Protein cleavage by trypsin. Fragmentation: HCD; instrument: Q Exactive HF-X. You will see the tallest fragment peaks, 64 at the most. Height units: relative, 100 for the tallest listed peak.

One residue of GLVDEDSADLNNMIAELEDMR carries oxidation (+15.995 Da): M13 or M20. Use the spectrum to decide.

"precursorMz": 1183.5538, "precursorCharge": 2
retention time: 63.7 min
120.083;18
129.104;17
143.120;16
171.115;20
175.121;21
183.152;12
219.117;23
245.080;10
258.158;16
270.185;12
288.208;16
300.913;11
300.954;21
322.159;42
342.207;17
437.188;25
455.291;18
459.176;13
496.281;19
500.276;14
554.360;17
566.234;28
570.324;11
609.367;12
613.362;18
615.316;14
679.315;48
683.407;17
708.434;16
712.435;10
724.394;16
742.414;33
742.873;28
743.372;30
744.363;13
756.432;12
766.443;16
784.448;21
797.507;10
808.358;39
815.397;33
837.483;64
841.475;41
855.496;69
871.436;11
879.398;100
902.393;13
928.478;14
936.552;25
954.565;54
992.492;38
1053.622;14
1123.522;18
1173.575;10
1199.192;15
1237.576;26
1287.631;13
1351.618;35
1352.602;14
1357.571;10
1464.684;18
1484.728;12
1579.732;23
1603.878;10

M20 carries the modification: GLVDEDSADLNNMIAELEDM(ox)R. Modification at M20 explains y2 at 322.159, y5 at 679.315 and y7 at 879.398; modification at M13 does not.

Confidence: 90%
Fragment matches:
* 143.120 = a2
* 171.115 = b2
* 175.121 = y1
* 258.158 = y2-CH4SO
* 270.185 = b3
* 322.159 = y2
* 437.188 = y3
* 459.176 = int(VDED)
* 566.234 = y4
* 615.316 = y5-CH4SO
* 679.315 = y5
* 744.363 = y6-CH4SO
* 808.358 = y6
* 815.397 = y7-CH4SO
* 879.398 = y7
* 902.393 = b9
* 992.492 = y8
* 1123.522 = y9
* 1173.575 = y10-CH4SO
* 1237.576 = y10
* 1351.618 = y11
* 1357.571 = b13-NH3
* 1464.684 = y12
* 1579.732 = y13